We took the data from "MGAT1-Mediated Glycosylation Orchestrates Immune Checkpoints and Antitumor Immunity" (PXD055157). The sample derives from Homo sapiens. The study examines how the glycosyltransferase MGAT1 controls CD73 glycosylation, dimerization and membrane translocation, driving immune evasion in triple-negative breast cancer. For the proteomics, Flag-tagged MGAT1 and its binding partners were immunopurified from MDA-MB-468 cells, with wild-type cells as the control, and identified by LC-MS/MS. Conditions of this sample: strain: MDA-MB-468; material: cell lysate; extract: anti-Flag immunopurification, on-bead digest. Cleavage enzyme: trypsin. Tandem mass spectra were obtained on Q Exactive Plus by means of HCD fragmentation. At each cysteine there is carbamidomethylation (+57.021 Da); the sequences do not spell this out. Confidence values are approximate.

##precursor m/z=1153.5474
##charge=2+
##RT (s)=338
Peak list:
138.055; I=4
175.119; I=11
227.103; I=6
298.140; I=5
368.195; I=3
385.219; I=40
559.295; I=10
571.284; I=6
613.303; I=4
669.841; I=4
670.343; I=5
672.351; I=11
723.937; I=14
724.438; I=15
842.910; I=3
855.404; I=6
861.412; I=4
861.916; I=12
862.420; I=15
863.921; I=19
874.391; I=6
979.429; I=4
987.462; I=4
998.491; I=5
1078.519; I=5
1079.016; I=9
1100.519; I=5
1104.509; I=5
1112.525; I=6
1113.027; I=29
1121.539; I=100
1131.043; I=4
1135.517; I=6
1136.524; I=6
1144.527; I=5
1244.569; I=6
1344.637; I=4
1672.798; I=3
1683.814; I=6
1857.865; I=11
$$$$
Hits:
1. RLDGESSELQEQM(ox)VEQQQR	90%
Modified residues: oxidation on M13 | Formula: C91H152N30O38S | From protein: Myosin-14 (MYH14, Q7Z406) | Residues: 1076-1094 | Taxon: Homo sapiens | Neutral mass: 2305.080 Da
Peak assignments:
175.119 y1
368.195 b3-NH3
385.219 b3
559.295 y4
571.284 b5
874.391 b8
1121.539 p-CH4SO++
1144.527 p-H2O++
1244.569 b11
1857.865 y16-CH4SO